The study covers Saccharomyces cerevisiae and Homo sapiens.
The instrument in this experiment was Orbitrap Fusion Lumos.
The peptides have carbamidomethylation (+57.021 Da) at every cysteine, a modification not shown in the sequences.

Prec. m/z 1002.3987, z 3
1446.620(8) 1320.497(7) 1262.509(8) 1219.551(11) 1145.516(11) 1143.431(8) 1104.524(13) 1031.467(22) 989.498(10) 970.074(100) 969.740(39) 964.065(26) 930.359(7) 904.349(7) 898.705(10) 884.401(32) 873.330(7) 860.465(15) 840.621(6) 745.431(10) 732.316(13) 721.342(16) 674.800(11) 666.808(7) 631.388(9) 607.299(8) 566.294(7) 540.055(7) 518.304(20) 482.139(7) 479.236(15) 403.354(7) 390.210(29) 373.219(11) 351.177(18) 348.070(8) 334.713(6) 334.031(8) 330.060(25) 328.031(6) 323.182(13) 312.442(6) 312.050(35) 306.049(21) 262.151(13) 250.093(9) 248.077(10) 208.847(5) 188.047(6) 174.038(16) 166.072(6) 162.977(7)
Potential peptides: {"AAAHQQNYFNDS[+79.9663]DDEDDEDNIKQSR": "near certain"}
Elemental formula: C118H174N37O54P
Explained intensity: 60%
Bond coverage: 19 of 24
Neutral mass: 3004.174 Da
Assigned peaks: 262.151: y2; 323.182: a4; 351.177: b4; 373.219: y6^2+; 390.210: y3; 479.236: b5; 518.304: y4; 607.299: b6; 631.388: y5; 674.800: y11^2+; 721.342: b7; 732.316: y12^2+; 745.431: y6; 860.465: y7; 873.330: y14^2+; 884.401: b8; 969.740: precursor-H3PO4^3+; 970.074: precursor-H3PO4^3+ iso1; 989.498: y8; 1031.467: b9; 1104.524: y9; 1145.516: b10; 1219.551: y10